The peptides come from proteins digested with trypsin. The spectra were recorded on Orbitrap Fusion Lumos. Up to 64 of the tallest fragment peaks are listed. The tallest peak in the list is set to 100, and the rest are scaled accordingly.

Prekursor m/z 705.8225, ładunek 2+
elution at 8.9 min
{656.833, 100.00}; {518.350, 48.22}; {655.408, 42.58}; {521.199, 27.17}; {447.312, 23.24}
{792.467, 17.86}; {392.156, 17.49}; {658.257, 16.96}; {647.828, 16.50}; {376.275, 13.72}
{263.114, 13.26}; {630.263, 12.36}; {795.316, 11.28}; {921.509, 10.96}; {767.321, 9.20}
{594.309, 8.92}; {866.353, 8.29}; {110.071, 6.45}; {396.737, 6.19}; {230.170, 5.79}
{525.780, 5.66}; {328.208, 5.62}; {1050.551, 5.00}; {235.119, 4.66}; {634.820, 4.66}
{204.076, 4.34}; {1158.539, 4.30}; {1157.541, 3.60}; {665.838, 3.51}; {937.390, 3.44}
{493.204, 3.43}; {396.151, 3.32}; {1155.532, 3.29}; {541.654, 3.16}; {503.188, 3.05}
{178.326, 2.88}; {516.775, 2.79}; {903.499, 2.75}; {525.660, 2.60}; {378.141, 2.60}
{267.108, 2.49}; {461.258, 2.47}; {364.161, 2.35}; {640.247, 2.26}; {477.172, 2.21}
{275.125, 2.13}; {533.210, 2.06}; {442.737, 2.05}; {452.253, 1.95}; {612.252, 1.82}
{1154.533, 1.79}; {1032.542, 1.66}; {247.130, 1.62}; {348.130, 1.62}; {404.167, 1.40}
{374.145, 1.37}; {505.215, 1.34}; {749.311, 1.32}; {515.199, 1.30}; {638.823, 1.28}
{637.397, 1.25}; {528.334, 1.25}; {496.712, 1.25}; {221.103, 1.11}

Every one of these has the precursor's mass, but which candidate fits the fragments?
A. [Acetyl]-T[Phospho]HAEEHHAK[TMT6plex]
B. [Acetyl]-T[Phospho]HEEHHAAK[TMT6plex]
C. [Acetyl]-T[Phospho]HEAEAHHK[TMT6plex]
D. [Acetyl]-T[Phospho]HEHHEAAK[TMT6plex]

The peptide is [Acetyl]-T[Phospho]HEEHHAAK[TMT6plex] (B). The number of matched b and y ions is 5 for A, 12 for B, 6 for C and 8 for D.

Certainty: 0.99
Matched peaks: y1 (376.28), y2 (447.31), y3 (518.35), y4 (655.41), y4++ (328.21), y5 (792.47), y5++ (396.74), y6 (921.51), y6++ (461.26), y7 (1050.55), y7++ (525.78), y8++ (594.31), y4-H2O (637.40), y6-H2O (903.50), y6-H2O++ (452.25), y7-H2O (1032.54), y7-H2O++ (516.78), b2-H3PO4 (263.11), b3-H3PO4 (392.16), b4-H3PO4 (521.20), b5-H3PO4 (658.26), b6-H3PO4 (795.32), b7-H3PO4 (866.35), b8-H3PO4 (937.39), precursor-H3PO4++ (656.83), int HH-CO (247.13), int HE (267.11), int HH (275.13), int HEE-H2O (378.14), int HEE (396.15), int EHH (404.17), int HEEH (533.21), immonium H (110.07), intact tag (230.17)